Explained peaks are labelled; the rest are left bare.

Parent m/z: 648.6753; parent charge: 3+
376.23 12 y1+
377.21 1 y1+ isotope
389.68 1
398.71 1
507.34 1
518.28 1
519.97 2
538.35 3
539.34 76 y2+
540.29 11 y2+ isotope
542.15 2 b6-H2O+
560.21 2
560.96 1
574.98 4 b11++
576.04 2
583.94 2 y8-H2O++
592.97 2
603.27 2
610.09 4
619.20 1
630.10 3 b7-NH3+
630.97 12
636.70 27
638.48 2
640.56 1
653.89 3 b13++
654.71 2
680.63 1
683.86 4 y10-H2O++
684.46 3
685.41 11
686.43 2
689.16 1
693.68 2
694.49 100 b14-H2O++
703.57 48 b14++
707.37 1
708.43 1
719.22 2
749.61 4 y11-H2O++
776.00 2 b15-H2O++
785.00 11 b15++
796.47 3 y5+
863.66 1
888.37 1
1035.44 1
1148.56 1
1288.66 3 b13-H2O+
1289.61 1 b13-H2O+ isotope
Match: EAGGNMSIQFLGTVYK(+229.16), 0.99
Mods: a TMT 6/10/11-plex tag on K16 | Precursor mass error: +0.8 ppm | Explained intensity: 75% | Observed mass: 1943.004 Da | Residues whose order the peaks leave open: E1-L11, G12-T13

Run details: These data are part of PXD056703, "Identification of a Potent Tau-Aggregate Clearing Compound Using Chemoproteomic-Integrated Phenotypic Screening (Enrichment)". The biological material was derived from Homo sapiens. Experimental condition: strain: SH-SY5Y; material: cell lysate; extract: streptavidin enrichment of probe-labelled proteins. Protease used: trypsin. Fragmentation was carried out by CID, with Orbitrap Fusion Lumos as the instrument. Fragment masses are of low resolution, good to about 0.5 m/z.